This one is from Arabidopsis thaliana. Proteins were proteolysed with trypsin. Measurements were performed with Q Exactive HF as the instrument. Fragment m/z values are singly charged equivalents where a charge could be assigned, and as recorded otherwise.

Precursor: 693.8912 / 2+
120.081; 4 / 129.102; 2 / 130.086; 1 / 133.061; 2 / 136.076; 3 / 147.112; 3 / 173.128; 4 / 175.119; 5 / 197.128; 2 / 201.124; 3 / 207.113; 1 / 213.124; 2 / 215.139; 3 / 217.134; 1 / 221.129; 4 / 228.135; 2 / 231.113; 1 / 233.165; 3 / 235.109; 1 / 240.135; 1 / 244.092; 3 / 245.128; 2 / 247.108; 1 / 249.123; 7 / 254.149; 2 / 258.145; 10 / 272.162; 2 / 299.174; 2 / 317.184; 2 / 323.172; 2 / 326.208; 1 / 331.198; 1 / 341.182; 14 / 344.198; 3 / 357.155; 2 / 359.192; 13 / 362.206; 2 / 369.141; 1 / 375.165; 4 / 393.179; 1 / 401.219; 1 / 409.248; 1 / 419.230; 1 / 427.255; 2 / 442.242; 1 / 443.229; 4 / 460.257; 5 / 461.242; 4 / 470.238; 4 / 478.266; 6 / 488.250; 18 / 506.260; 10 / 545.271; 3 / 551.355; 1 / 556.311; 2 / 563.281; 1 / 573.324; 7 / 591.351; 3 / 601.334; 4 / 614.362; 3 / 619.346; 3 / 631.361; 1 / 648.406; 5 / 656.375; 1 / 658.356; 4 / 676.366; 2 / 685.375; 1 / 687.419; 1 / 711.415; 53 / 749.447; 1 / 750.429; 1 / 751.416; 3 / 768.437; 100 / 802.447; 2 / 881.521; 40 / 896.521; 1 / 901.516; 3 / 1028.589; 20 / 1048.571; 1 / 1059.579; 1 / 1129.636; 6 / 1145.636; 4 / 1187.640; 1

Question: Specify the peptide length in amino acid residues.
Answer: Residues: 14.

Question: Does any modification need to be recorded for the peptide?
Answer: Nope.

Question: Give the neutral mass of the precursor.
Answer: Subtract 1.00728 from the m/z and multiply the result by 2: 1385.768 Da.

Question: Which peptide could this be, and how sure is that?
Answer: {"SGLTFIGPPASAIR": 0.99}

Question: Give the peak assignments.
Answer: y1 (175.119); y6 (614.362); y7 (711.415); y8 (768.437); y9 (881.521); y10 (1028.589); y11 (1129.636); b3 (258.145); b4 (359.192); b5 (506.260); b6 (619.346); b7 (676.366); y8-H2O (750.429); y8-NH3 (751.416); y11-H2O²⁺ (556.311); b3-H2O (240.135); b4-H2O (341.182); b5-H2O (488.250); b6-H2O (601.334); b7-H2O (658.356); a4 (331.198); a5 (478.266); a6 (591.351); prec-NH3²⁺ (685.375); LT-H2O internal (197.128); LT internal (215.139); TF-CO internal (221.129); TF-H2O internal (231.113); TF internal (249.123); GLT-H2O internal (254.149); GLT internal (272.162); GPPA internal (323.172); LTF-H2O internal (344.198); LTF internal (362.206); GLTF internal (419.230); Imm-F (120.081)

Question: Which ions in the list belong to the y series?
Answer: y1, y6, y7, y8, y9, y10 and y11.

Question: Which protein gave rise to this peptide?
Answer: Methylcrotonoyl-CoA carboxylase subunit alpha, mitochondrial (MCCA, Q42523), residues 134 to 147 (shared; other genes: 2).

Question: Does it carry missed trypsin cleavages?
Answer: No missed cleavages.